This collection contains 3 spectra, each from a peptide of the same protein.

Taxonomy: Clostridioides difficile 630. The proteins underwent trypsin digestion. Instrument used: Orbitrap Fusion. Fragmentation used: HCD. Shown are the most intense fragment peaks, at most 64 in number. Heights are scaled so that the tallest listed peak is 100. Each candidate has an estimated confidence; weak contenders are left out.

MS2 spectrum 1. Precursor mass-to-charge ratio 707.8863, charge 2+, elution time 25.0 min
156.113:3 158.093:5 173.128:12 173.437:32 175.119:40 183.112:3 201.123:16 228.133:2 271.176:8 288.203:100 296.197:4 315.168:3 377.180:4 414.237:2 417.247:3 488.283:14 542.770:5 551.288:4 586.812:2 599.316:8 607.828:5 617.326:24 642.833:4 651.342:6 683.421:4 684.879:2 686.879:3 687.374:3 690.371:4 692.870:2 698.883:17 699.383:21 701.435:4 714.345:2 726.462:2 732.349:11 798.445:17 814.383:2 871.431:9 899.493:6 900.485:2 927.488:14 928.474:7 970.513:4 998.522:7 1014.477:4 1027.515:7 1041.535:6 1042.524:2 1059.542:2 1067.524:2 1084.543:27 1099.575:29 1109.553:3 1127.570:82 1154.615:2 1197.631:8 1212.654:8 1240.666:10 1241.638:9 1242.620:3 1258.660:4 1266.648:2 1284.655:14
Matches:
1. ISLGGVRDEAEIR | high, 99%
Fragment matches:
y1-NH3: 158.09
a2: 173.13
y1: 175.12
b2-H2O: 183.11
b2: 201.12
internal LGG: 228.13
y2-NH3: 271.18
y2: 288.20
b3-H2O: 296.20
internal SLGG: 315.17
y3: 417.25
y4: 488.28
y10-NH3^2: 542.77
y10^2: 551.29
y5-H2O: 599.32
y11^2: 607.83
y5: 617.33
y12-NH3^2: 642.83
y12^2: 651.34
b7: 683.42
p-H2O^2: 698.88
p-H2O^2 isotope: 699.38
y6-H2O: 714.35
y6: 732.35
b8: 798.45
y7-NH3: 871.43
a9: 899.49
b9: 927.49
b10: 998.52
y9-NH3: 1027.52
y10-NH3: 1084.54
a11: 1099.58
b11-H2O: 1109.55
b11: 1127.57
y11-NH3: 1197.63
a12: 1212.65
b12: 1240.67
y12-NH3: 1284.66

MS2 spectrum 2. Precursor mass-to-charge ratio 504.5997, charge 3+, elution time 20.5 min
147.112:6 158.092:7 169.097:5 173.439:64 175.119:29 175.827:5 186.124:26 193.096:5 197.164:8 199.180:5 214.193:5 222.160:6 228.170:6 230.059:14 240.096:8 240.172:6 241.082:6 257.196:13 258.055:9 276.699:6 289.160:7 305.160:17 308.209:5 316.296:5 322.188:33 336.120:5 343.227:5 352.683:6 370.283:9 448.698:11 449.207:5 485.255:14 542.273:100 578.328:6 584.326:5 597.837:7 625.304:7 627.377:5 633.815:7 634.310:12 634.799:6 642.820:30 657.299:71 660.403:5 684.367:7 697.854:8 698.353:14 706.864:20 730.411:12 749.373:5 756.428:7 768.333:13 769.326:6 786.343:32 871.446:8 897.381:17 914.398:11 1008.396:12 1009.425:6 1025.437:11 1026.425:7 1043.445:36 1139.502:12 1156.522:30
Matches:
1. VKKIEQEDGYFR | high, 99%
Fragment matches:
y1-NH3: 158.09
y1: 175.12
b2: 228.17
internal KK: 257.20
y2-NH3: 305.16
y2: 322.19
internal DGY: 336.12
internal KKI: 370.28
y7-H2O^2: 448.70
y3: 485.26
y4: 542.27
y10-H2O^2: 633.82
y10^2: 642.82
y5: 657.30
y11-H2O^2: 697.85
y11-NH3^2: 698.35
y11^2: 706.86
y6-H2O: 768.33
y6: 786.34
y7-NH3: 897.38
y7: 914.40
y8-H2O: 1025.44
y8-NH3: 1026.43
y8: 1043.45
y9-NH3: 1139.50
y9: 1156.52

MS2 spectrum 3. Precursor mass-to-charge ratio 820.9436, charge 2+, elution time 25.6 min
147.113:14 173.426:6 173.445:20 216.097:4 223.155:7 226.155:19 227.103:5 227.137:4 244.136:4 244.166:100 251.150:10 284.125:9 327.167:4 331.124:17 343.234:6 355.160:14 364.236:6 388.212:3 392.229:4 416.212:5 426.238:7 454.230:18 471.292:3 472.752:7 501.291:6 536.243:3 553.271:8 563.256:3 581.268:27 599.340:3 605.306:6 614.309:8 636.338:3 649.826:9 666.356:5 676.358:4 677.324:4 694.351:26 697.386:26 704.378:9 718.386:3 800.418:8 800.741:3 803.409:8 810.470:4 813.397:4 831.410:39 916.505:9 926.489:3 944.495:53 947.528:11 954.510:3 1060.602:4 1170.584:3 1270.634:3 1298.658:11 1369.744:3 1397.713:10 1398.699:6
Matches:
1. TNDIHIHIPEGAVPK | high, 99%
Fragment matches:
y1: 147.11
b2: 216.10
internal IH-CO: 223.16
y2-H2O: 226.16
internal PE: 227.10
y2-NH3: 227.14
y2: 244.17
internal IH: 251.15
internal PEG: 284.13
b3: 331.12
y3: 343.23
internal PEGA: 355.16
internal IHI: 364.24
internal HIH: 388.21
b7^2: 416.21
internal PEGAV: 454.23
y5: 471.29
b8^2: 472.75
internal IHIH: 501.29
a5: 553.27
b5-H2O: 563.26
b5: 581.27
y11^2: 599.34
b11-H2O^2: 605.31
b11^2: 614.31
b12^2: 649.83
a6: 666.36
b6-NH3: 677.32
b6: 694.35
y7: 697.39
a7: 803.41
y8: 810.47
b7-H2O: 813.40
b7: 831.41
a8: 916.51
b8-H2O: 926.49
b8: 944.50
y9: 947.53
b10: 1170.58
b12: 1298.66
b13: 1397.71

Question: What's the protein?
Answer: Lon protease (lon, Q180E4).

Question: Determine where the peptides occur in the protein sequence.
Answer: VKKIEQEDGYFR (101-112), ISLGGVRDEAEIR (386-398), TNDIHIHIPEGAVPK (668-682).

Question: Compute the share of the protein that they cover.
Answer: 5% coverage, from 40 of 787 residues.